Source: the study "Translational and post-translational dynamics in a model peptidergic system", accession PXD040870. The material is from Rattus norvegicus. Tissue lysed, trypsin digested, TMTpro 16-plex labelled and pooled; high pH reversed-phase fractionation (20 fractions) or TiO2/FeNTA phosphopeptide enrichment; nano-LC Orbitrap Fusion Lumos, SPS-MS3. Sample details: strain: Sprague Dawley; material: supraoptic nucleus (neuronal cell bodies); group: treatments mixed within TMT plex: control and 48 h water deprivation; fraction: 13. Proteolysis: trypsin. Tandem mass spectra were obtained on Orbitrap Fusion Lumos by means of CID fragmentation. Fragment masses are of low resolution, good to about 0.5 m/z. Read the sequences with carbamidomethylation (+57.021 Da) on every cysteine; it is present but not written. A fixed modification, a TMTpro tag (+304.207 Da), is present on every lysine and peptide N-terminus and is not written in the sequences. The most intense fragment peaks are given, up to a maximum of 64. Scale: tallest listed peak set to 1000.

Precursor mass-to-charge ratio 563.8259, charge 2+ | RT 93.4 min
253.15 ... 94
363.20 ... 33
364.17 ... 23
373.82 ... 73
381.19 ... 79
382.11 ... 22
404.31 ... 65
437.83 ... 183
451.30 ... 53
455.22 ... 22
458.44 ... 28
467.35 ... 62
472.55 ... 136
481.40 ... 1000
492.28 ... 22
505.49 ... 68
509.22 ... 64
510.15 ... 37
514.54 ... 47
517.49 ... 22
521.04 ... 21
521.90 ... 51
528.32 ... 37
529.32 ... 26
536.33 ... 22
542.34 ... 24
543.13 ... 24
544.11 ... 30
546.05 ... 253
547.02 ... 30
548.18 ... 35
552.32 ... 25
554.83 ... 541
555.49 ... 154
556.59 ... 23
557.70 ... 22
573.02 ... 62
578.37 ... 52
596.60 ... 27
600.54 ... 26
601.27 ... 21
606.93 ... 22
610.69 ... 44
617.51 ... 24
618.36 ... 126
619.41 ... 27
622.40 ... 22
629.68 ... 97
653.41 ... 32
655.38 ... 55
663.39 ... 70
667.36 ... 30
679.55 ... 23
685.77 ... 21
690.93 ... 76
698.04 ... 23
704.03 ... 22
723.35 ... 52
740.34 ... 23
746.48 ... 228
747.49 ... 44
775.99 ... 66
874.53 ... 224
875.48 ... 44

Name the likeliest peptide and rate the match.
VTLQQSF, probability 98%

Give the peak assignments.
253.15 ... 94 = y2
363.20 ... 33 = y3-H2O
364.17 ... 23 = n/a
373.82 ... 73 = n/a
381.19 ... 79 = y3
382.11 ... 22 = y3 M+1
404.31 ... 65 = b1
437.83 ... 183 = n/a
451.30 ... 53 = n/a
455.22 ... 22 = n/a
458.44 ... 28 = n/a
467.35 ... 62 = n/a
472.55 ... 136 = n/a
481.40 ... 1000 = n/a
492.28 ... 22 = n/a
505.49 ... 68 = n/a
509.22 ... 64 = y4
510.15 ... 37 = n/a
514.54 ... 47 = n/a
517.49 ... 22 = n/a
521.04 ... 21 = n/a
521.90 ... 51 = n/a
528.32 ... 37 = n/a
529.32 ... 26 = n/a
536.33 ... 22 = n/a
542.34 ... 24 = n/a
543.13 ... 24 = n/a
544.11 ... 30 = n/a
546.05 ... 253 = n/a
547.02 ... 30 = n/a
548.18 ... 35 = n/a
552.32 ... 25 = n/a
554.83 ... 541 = precursor-H2O^2+
555.49 ... 154 = n/a
556.59 ... 23 = n/a
557.70 ... 22 = n/a
573.02 ... 62 = n/a
578.37 ... 52 = n/a
596.60 ... 27 = n/a
600.54 ... 26 = n/a
601.27 ... 21 = n/a
606.93 ... 22 = n/a
610.69 ... 44 = n/a
617.51 ... 24 = n/a
618.36 ... 126 = b3
619.41 ... 27 = b3 M+1
622.40 ... 22 = y5
629.68 ... 97 = n/a
653.41 ... 32 = n/a
655.38 ... 55 = n/a
663.39 ... 70 = n/a
667.36 ... 30 = n/a
679.55 ... 23 = n/a
685.77 ... 21 = n/a
690.93 ... 76 = n/a
698.04 ... 23 = n/a
704.03 ... 22 = n/a
723.35 ... 52 = y6
740.34 ... 23 = n/a
746.48 ... 228 = b4
747.49 ... 44 = b4 M+1
775.99 ... 66 = n/a
874.53 ... 224 = b5
875.48 ... 44 = b5 M+1